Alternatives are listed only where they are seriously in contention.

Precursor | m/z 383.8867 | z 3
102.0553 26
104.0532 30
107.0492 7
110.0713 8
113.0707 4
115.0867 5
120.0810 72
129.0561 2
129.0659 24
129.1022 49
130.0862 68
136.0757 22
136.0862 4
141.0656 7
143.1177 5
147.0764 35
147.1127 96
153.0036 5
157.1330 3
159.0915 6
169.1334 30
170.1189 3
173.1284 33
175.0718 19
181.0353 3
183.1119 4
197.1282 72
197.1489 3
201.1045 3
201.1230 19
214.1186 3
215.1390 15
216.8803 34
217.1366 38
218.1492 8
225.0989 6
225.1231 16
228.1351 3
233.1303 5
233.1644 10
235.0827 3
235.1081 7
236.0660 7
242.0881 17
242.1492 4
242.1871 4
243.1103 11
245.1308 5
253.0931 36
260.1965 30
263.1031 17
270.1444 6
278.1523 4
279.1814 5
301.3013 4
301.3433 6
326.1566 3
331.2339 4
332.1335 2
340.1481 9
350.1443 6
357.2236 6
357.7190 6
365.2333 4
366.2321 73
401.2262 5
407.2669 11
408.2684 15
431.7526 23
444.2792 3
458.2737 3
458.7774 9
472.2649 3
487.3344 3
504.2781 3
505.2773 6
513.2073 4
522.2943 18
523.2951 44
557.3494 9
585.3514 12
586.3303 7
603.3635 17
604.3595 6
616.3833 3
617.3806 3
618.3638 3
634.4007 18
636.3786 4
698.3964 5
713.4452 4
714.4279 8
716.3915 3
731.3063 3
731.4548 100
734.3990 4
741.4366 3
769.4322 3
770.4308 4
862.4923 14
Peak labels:
y1 +K	147.1127
y2 +L	260.1965
y3 +A	331.2339
y4 +R	487.3344
y5 +F	634.4007
y6 +P	731.4548
y6²⁺	366.2321
y7 +M	862.4923
y7²⁺	431.7526
b2 +SS	175.0718
y1-H2O	129.1022
y1-NH3	130.0862
y2-H2O	242.1871
y5-NH3	617.3806
y6-NH3	714.4279
y6-NH3²⁺	357.7190
y9-NH3²⁺	523.2951
b3-H2O	270.1444
a2	147.0764
int SI-CO	173.1284
int SI-H2O	183.1119
int SI	201.1230
int IM-CO	217.1366
int IM	245.1308
int PFR	401.2262
int PFRA	472.2649
int PFRAL	585.3514
immonium M	104.0532
immonium F	120.0810
Best hit: SSIMPFRALK
Conf.: 99%
Modified residues: none
Mass error: +0.6 ppm
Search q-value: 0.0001
From protein: Protein zer-1 homolog (Zer1, Q80ZJ6)
Residues whose order the peaks leave open: none

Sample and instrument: Sample organism: Mus musculus. The sample: strain: C57BL/10J; extract: SDS lysate, MED FASP LysC and trypsin digest. Protease for the digest: trypsin. Fragmentation was carried out by HCD, with Q Exactive HF as the instrument.